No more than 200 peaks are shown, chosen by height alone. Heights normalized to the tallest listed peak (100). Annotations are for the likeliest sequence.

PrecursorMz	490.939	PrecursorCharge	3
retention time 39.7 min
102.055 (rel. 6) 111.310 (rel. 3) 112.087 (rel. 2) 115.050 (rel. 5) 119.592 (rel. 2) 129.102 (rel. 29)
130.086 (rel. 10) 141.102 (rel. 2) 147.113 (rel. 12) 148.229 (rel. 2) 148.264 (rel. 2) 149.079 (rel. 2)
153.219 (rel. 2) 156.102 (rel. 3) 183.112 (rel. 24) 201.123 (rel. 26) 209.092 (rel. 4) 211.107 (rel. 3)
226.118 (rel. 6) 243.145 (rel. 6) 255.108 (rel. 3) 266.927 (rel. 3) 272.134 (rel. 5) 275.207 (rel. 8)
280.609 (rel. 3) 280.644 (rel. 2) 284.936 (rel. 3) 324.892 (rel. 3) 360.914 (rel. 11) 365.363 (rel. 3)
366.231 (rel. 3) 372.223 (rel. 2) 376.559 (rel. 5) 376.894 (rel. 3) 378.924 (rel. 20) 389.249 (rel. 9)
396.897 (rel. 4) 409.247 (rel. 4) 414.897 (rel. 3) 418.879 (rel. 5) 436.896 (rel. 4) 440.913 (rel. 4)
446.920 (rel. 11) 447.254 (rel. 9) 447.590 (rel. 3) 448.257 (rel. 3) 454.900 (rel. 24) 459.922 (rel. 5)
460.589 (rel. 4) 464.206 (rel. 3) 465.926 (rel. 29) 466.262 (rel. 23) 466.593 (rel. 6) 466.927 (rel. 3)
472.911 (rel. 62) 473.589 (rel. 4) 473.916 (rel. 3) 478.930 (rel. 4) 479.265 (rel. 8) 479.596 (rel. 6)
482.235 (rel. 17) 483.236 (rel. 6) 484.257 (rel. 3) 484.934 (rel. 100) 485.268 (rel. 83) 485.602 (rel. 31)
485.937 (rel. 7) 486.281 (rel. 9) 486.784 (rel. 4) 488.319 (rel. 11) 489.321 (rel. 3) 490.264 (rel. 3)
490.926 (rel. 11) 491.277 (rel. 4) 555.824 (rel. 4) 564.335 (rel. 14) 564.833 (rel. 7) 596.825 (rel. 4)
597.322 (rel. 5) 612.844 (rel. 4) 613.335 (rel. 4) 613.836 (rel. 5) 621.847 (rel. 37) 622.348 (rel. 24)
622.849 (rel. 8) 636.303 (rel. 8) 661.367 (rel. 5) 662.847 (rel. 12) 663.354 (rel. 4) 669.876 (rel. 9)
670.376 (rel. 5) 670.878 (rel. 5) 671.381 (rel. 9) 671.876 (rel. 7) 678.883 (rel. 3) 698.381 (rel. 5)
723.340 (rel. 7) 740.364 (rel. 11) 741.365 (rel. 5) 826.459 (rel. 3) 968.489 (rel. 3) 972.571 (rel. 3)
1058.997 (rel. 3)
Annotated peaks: 147.113: y1; 275.207: y2; 389.249: y3; 488.319: y4; 409.247: y6++; 486.281: y8++; 564.335: y9++; 376.559: y9+++; 621.847: y10++; 671.381: y11++; 662.847: b11++; 129.102: y1-H2O; 130.086: y1-NH3; 372.223: y3-NH3; 555.824: y9-NH3++; 612.844: y10-H2O++; 613.335: y10-NH3++; 211.107: b2-H2O; 482.235: b4-H2O; 636.303: b6-H2O; 723.340: b7-H2O; 102.055: a1; 201.123: a2; 484.934: prec-H2O+++; 243.145: internal-NK; 272.134: internal-DR; 112.087: immonium R-NH3; 376.894: y9+++ iso1; 483.236: b4-H2O iso1; 485.268: prec-H2O+++ iso1; 485.602: prec-H2O+++ iso2; 485.937: prec-H2O+++ iso3; 486.784: y8++ iso1; 489.321: y4 iso1; 564.833: y9++ iso1; 613.836: y10-NH3++ iso1; 622.348: y10++ iso1; 622.849: y10++ iso2; 663.354: b11++ iso1; 671.876: y11++ iso1
Proposed sequence: EVDRPGSK[GG]VNKK (prob. 99%)
Formula: C61H107N21O21
Explained intensity: 56%
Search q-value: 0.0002
Residues the ladder does not order: P5-G6, S7-K8

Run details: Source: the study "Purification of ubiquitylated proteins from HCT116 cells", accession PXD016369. Organism of origin: Homo sapiens. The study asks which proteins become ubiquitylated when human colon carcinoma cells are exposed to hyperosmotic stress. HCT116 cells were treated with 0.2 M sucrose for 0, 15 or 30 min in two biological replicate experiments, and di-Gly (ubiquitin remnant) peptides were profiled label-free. Sample conditions: strain: HCT116; material: cells; health: colon carcinoma; treatment: untreated; dose: 0 M; time: 0 min; extract: di-Gly peptide enrichment of TUBE-captured ubiquitylated proteins. Peptides were generated by digestion with trypsin. Data acquired on Q Exactive.